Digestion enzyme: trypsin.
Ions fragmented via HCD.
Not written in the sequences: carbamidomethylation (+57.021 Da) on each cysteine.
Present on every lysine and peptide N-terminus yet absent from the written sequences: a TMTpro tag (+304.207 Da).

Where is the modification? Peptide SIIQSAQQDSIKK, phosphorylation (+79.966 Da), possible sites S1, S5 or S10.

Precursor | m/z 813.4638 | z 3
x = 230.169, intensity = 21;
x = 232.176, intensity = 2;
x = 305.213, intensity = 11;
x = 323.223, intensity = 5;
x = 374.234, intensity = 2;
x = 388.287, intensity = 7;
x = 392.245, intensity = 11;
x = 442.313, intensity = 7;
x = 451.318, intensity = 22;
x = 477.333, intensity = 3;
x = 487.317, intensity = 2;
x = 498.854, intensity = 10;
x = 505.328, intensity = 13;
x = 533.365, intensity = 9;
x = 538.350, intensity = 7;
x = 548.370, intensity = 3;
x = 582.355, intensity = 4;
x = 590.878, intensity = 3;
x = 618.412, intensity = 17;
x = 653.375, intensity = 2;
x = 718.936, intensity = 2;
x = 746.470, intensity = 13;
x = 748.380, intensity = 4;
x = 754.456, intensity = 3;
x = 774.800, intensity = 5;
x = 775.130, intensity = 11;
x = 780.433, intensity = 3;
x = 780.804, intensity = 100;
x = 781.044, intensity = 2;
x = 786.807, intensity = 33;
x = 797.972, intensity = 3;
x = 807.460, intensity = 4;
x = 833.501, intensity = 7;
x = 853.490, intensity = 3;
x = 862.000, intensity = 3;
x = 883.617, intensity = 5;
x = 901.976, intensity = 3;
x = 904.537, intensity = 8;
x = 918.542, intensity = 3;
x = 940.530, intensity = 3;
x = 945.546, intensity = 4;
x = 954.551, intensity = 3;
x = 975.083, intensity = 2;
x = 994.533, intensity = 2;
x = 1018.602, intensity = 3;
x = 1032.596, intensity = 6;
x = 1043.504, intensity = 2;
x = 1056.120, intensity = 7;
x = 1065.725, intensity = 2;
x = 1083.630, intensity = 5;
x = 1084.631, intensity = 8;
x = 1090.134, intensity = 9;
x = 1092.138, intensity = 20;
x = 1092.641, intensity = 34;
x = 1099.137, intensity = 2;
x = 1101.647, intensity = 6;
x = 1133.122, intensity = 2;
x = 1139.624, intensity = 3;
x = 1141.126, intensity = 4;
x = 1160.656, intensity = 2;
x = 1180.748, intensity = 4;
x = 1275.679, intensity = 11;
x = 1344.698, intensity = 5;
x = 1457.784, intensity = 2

The peptide is SIIQSAQQDS[Phospho]IKK; the site is S10. The evidence from b5 at 833.501, b6 at 904.537 and b9 at 1275.679 fits S10 and not S5. The ions b2 at 505.328, b3 at 618.412 and b4 at 746.470 fit S10 and not S1.

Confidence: secure, 99%
What each peak is: 305.213: intact tag, 392.245: b1, 442.313: y2(2+), 451.318: y1, 477.333: a2, 487.317: b2-H2O, 498.854: y3(2+), 505.328: b2, 533.365: y4-H3PO4(2+), 582.355: y4(2+), 590.878: y5-H3PO4(2+), 618.412: b3, 718.936: y7-H3PO4(2+), 746.470: b4, 754.456: y8-H3PO4(2+), 780.804: parent-H3PO4(3+), 797.972: y9-H3PO4(2+), 807.460: parent-H2O(3+), 833.501: b5, 862.000: y10-H3PO4(2+), 883.617: y2, 901.976: y10-H2O(2+), 904.537: b6, 918.542: y11-H3PO4(2+), 945.546: b12-H3PO4(2+), 975.083: y12-H3PO4(2+), 994.533: b12(2+), 1032.596: b7, 1065.725: y4-H3PO4, 1160.656: b8, 1180.748: y5-H3PO4, 1275.679: b9, 1344.698: b10-H3PO4, 1457.784: b11-H3PO4